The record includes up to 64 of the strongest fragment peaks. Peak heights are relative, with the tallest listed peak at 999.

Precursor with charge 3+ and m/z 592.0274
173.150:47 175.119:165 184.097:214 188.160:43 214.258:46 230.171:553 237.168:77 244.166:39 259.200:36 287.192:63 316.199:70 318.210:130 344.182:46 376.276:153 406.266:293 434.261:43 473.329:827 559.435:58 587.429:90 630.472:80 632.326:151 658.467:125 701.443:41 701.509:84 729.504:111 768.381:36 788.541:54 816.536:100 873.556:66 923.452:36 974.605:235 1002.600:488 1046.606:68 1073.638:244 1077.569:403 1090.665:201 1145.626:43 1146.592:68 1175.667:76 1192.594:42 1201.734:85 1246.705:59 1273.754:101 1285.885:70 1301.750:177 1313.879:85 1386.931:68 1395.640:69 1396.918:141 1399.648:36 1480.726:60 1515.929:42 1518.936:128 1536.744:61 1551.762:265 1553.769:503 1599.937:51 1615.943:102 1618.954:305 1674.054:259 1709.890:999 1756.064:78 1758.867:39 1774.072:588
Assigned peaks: 376.28 [y1], 473.33 [y2], 237.17 [y2++], 701.44 [y3], 587.43 [b1], 658.47 [b2], 729.50 [b3], 816.54 [b4], 873.56 [b5], 1002.60 [b6], 1073.64 [b7], 1301.75 [b8], 559.44 [a1], 630.47 [a2], 701.51 [a3], 788.54 [a4], 974.61 [a6], 1273.75 [a8], 1774.07 [p], 230.17 [intact tag]
Hits:
* [TMT6plex]-K[TMT6plex]AASGEAK[Succinyl]PK[TMT6plex] (90%)
Modified residues: a TMT 6/10/11-plex tag on the N-terminus, a TMT 6/10/11-plex tag on K1, succinylation on K8 and a TMT 6/10/11-plex tag on K10; Error: -0.1 ppm; Matched intensity: 42%; Neutral mass: 1773.060 Da; Order not shown by the fragments: none

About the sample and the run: Taxonomy: Homo sapiens. Sample details: strain: iPSC line with NKX2-1 GFP and SFTPC tdTomato reporters; material: iPSC-derived alveolar epithelial type 2 cells; genotype: doxycycline-inducible KRAS G12D in AAVS1; extract: whole proteome; tmt mix: doxycycline vs vehicle. Digestion protease: trypsin. Instrument | Q Exactive HF-X. Where isotope peaks gave a fragment's charge, it was converted to its singly charged m/z.